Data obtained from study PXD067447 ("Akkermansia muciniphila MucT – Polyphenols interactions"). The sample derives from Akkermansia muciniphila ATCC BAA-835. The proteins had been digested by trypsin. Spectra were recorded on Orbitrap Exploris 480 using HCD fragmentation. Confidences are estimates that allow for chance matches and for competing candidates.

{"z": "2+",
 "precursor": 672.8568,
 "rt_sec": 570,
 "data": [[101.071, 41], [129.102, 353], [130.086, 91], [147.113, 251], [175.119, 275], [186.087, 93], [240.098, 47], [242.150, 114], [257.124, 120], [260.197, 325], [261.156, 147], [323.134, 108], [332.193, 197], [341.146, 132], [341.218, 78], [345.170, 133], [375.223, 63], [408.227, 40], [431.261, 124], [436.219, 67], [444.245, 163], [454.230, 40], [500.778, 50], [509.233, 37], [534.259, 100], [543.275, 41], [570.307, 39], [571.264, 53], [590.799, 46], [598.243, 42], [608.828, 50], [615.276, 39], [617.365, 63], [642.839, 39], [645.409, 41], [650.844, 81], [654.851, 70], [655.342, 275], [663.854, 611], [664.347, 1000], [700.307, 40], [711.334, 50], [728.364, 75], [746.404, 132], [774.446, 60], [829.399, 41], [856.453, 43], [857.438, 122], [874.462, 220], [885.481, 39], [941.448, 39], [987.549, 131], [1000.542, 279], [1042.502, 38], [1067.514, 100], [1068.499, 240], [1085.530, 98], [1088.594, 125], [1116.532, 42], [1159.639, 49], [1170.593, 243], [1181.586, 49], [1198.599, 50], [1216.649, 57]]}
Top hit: QGATLQENKDIK, probability 90%
Modifications: none
Molecular formula: C56H97N17O21
Calculated mass: 1343.7045 Da
Mass error: -4.0 ppm
Bonds covered: 10 of 11
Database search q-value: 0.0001
Measured neutral mass: 1343.699 Da
Order not shown by the fragments: N8-K9
Assignments: 101.071: a1+, 129.102: y1-H2O+, 130.086: y1-NH3+, 147.113: y1+, 186.087: b2+, 240.098: b3-NH3+, 242.150: internal LQ, 257.124: b3+, 260.197: y2+, 341.146: b4-NH3+, 375.223: y3+, 454.230: b5-NH3+, 534.259: b10-H2O++, 590.799: b11-H2O++, 608.828: y11++, 617.365: y5+, 663.854: prec-H2O++, 664.347: prec-NH3++, 711.334: b7-NH3+, 728.364: b7+, 746.404: y6+, 856.453: y7-H2O+, 857.438: y7-NH3+, 874.462: y7+, 987.549: y8+, 1067.514: b10-H2O+, 1068.499: b10-NH3+, 1085.530: b10+, 1088.594: y9+, 1159.639: y10+, 1181.586: b11-NH3+, 1198.599: b11+, 1216.649: y11+